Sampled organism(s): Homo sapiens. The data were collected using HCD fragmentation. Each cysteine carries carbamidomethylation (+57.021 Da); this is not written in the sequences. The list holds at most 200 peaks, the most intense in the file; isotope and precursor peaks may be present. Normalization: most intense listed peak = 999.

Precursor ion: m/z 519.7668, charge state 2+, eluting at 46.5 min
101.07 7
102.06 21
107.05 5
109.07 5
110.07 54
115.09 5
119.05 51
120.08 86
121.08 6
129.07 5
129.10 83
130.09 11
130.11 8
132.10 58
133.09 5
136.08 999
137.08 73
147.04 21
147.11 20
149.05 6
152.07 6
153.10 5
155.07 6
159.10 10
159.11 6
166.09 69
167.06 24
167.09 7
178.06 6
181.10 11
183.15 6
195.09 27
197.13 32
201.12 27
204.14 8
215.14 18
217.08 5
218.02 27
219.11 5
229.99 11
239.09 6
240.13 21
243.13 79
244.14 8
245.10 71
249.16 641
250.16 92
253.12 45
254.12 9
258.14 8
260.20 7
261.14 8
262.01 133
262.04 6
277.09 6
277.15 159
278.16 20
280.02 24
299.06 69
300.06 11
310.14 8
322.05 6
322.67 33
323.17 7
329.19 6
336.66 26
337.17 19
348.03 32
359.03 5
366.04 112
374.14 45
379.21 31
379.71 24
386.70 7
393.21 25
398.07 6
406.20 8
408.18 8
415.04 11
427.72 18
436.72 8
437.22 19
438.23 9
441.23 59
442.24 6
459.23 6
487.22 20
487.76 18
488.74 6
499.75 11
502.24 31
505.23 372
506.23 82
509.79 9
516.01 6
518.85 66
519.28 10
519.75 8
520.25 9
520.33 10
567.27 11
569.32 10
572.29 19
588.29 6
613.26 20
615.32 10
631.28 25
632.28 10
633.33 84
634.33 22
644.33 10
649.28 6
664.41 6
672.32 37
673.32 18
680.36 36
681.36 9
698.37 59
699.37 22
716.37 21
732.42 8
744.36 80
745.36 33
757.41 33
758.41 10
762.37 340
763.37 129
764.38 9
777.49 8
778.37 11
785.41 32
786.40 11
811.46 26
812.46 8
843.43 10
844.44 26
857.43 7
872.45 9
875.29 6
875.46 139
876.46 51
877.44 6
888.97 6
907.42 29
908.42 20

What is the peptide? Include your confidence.
YLEKPM(ox)EI
Probability correct: 99%

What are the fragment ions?
132.10 [y1], 261.14 [y2], 408.18 [y3], 505.23 [y4], 633.33 [y5], 762.37 [y6], 875.46 [y7], 277.15 [b2], 406.20 [b3], 778.37 [b6], 907.42 [b7], 243.13 [y2-H2O], 441.23 [y4-CH4SO], 487.22 [y4-H2O], 615.32 [y5-H2O], 698.37 [y6-CH4SO], 744.36 [y6-H2O], 811.46 [y7-CH4SO], 843.43 [b7-CH4SO], 249.16 [a2], 487.76 [precursor-CH4SO(2+)], 240.13 [int EK-H2O], 245.10 [int PM(ox)], 258.14 [int EK], 277.09 [int M(ox)E], 374.14 [int PM(ox)E], 502.24 [int EKPM(ox)], 102.06 [imm E], 136.08 [imm Y], 137.08 [imm Y M+1], 244.14 [y2-H2O M+1], 250.16 [a2 M+1], 278.16 [b2 M+1], 442.24 [y4-CH4SO M+1], 506.23 [y4 M+1], 634.33 [y5 M+1], 699.37 [y6-CH4SO M+1], 745.36 [y6-H2O M+1], 763.37 [y6 M+1], 812.46 [y7-CH4SO M+1], 876.46 [y7 M+1], 908.42 [b7 M+1]

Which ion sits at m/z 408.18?
Ion y3 is the peak at m/z 408.18: the last 3 residues (MEI), charge 1+.

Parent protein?
Signal transducer and activator of transcription 3 (STAT3, P40763), residues 94 to 101.

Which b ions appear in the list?
b2, b3, b6 and b7.